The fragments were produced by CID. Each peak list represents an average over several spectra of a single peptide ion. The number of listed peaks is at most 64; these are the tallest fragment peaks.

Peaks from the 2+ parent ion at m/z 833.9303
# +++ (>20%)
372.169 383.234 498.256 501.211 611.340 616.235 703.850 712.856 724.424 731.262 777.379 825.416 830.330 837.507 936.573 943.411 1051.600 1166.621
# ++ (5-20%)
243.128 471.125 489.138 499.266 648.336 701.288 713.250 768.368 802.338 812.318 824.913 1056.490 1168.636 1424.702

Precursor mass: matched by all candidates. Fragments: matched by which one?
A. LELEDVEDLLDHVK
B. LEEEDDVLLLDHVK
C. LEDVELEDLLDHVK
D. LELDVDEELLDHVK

Pick B, LEEEDDVLLLDHVK.

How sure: near certain, 99%
Peak identities:
243.128 b2
372.169 b3
383.234 y3
489.138 internal EEDD
498.256 y4
499.266 y4 13C
501.211 b4
611.340 y5
616.235 b5
648.336 y11^2
703.850 y12-H2O^2
712.856 y12^2
713.250 b6-H2O
724.424 y6
731.262 b6
768.368 y13-H2O^2
777.379 y13^2
802.338 a7
812.318 b7-H2O
824.913 precursor-H2O^2
825.416 precursor-H2O^2 13C
830.330 b7
837.507 y7
936.573 y8
943.411 b8
1051.600 y9
1056.490 b9
1166.621 y10
1424.702 y12